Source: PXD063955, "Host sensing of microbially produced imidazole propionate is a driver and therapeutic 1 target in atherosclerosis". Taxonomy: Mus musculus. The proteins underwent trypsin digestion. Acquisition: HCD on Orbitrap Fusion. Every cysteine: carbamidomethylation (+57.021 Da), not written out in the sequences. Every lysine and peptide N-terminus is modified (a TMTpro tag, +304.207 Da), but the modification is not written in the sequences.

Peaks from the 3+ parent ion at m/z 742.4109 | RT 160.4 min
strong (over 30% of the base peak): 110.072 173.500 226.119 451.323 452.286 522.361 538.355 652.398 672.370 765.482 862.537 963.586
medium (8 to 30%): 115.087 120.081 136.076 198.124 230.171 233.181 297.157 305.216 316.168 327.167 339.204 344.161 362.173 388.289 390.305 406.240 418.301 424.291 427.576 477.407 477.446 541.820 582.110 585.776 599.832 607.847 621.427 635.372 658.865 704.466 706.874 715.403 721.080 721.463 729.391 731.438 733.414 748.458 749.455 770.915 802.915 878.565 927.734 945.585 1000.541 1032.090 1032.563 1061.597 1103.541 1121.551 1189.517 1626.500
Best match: FPSLLTHNENM[+15.9949]VAK [firm]
PTMs: oxidation on M11 | Calculated monoisotopic mass: 2224.2171 Da | Precursor mass error: -2.8 ppm | Organism: Mus musculus | Measured neutral mass: 2224.211 Da | Residues the ladder does not order: P2-L4, H7-N8
Explained peaks: y1 (451.323); y2 (522.361); y3 (621.427); b1 (452.286); b4 (749.455); b5 (862.537); b6 (963.586); b8^2 (607.847); b9^2 (672.370); b10^2 (729.391); b11^2 (802.915); y4-CH4SO (704.466); y7-CH4SO (1061.597); b4-H2O (731.438); b6-H2O (945.585); b7-H2O^2 (541.820); a1 (424.291); a4 (721.463); precursor-CH4SO^3 (721.080); imm H (110.072); imm F (120.081); intact tag (305.216)